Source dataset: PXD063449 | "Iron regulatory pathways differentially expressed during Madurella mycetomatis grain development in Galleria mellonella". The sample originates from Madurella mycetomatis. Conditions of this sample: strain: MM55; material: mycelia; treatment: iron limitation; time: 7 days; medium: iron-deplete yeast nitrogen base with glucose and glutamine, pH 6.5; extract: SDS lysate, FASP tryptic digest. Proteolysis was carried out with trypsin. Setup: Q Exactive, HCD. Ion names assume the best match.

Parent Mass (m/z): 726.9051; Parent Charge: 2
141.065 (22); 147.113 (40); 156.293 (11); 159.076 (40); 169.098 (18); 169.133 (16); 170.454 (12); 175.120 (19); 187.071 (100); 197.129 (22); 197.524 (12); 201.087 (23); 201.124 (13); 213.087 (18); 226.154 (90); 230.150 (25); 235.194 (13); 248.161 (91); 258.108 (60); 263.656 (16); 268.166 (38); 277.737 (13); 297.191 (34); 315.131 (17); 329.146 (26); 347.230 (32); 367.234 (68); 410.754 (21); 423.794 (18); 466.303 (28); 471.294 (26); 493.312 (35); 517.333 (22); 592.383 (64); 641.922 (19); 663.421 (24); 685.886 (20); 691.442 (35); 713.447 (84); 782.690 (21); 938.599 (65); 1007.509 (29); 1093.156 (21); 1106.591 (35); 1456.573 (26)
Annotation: y1 +K (147.113), y2 +T (248.161), y3 +V (347.230), y5 +AV (517.333), y7 +PV (713.447), y9 +PK (938.599), b2 +GE (187.071), b3 +A (258.108), b4 +G (315.131), b11 (1007.509), b12 +V (1106.591), y2-H2O (230.150), a2 (159.076), internal AP (169.098), internal PV-CO (169.133), internal PV (197.129), internal EA (201.087), internal VT (201.124), internal PK (226.154), internal PVA (268.166), internal APK (297.191), internal AGEA (329.146), internal PVAV (367.234), internal PVAVV (466.303), internal PKPVA (493.312), internal PKPVAV (592.383)
Candidate: GEAGEAPKPVAVVTK
Certainty: high
Molecular formula: C64H109N17O21
Species: Madurella mycetomatis
Observed mass: 1451.796 Da
Order not fixed by the main ion series: G1-E2, E5-A6, P7-K8, P9-V10